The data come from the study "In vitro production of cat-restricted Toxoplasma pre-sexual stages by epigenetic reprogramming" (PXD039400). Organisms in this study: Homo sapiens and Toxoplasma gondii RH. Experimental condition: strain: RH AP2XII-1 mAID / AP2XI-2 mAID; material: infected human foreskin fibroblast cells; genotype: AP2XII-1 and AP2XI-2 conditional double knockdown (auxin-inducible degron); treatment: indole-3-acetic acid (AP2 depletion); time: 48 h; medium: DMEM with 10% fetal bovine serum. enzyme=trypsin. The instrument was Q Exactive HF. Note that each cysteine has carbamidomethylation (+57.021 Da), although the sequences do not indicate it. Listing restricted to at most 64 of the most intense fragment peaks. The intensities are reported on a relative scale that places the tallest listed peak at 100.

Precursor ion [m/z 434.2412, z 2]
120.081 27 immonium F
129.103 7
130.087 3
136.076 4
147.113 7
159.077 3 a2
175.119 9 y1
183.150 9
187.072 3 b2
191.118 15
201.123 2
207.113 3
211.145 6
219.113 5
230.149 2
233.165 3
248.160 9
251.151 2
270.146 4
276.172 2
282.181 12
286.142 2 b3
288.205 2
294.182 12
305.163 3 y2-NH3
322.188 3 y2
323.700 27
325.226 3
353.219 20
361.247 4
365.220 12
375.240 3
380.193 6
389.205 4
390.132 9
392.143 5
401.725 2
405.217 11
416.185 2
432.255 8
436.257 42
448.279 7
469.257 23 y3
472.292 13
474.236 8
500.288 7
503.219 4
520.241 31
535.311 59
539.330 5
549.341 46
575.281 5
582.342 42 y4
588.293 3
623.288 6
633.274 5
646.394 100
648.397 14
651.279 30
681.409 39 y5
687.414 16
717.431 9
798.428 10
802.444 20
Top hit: GEVLFFR, very high, 99%
Modifications: none
Molecular formula: C42H62N10O10
Error: +3.2 ppm
Intensity explained: 19%
Cleavages seen: 5 of 6
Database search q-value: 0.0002
Observed mass: 866.468 Da
Order not shown by the fragments: G1-E2
Likely interfering peptide: FAPLAAFK (2+), giving y1 147.113, b2 219.113, y2 294.182, y3 365.220, y4 436.257, b5 500.288, y5 549.341, y6 646.394, y7 717.431